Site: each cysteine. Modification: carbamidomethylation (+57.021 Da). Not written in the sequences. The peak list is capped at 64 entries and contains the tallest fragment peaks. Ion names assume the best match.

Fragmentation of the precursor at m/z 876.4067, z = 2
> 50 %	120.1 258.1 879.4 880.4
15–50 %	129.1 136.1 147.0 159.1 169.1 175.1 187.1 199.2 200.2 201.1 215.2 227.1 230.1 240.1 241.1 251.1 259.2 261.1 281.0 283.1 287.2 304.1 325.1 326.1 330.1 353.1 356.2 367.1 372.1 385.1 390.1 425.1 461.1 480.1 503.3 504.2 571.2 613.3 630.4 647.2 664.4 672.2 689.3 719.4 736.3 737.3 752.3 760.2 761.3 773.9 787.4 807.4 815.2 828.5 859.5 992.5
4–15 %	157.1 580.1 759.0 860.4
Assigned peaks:
m/z 175.1: y_1
m/z 304.1: y_2
m/z 504.2: y_4
m/z 719.4: y_6
m/z 879.4: y_7
m/z 992.5: y_8
m/z 258.1: b_2
m/z 647.2: b_5
m/z 760.2: b_6
m/z 157.1: y_1-H2O
m/z 240.1: b_2-H2O
m/z 230.1: a_2
m/z 159.1: immonium W
m/z 880.4: y_7 isotope
Candidate: AWMEELICNTTVER - 98%
Elemental formula: C74H118N20O25S2; Calculated mass: 1750.8018 Da; Error: -1.7 ppm; Matched intensity: 33%; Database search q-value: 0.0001; Protein: Serine/threonine-protein kinase SMG1 (Smg1, Q8BKX6); Protein positions: 2664-2677; Organism: Mus musculus; Residues the ladder does not order: A1-W2, M3-E5, N9-T10, T11-V12

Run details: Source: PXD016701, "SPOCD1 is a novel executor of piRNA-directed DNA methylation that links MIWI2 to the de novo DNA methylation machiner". The sample was taken from Mus musculus. Sample details: material: foetal testis; time: embryonic day 16.5; genotype: Spocd1 HA-tagged (Spocd1HA/+); treatment: benzonase; extract: anti-HA immunoprecipitation. Digestion: trypsin. Data were collected with HCD fragmentation on Orbitrap Fusion Lumos. Fragments were measured at unit resolution, so match them within 0.5 m/z.